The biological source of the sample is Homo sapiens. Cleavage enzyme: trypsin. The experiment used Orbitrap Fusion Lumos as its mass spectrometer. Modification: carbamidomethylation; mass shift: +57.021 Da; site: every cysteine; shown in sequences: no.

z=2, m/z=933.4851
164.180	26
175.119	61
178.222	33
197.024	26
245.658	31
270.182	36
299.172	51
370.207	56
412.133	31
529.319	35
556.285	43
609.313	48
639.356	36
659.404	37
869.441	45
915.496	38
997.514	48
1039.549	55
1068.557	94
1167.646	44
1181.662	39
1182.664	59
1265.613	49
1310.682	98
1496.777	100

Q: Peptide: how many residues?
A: Residue count: 16.

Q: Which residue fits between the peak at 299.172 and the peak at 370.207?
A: Observed 71.035, residue mass 71.037, matched to alanine (A).

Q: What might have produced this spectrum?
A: {"VAQAWELAQFIHHTSK": 0.99}

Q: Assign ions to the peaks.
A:
| m/z | ion |
|---|---|
| 299.172 | b3 |
| 370.207 | b4 |
| 556.285 | b5 |
| 609.313 | y5 |
| 869.441 | b8 |
| 997.514 | b9 |
| 1068.557 | y9 |
| 1181.662 | y10 |
| 1310.682 | y11 |
| 1496.777 | y12 |

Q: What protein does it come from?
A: Sphingomyelin phosphodiesterase 2 (SMPD2, O60906), residues 153 to 168.

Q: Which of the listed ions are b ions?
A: b3, b4, b5, b8 and b9.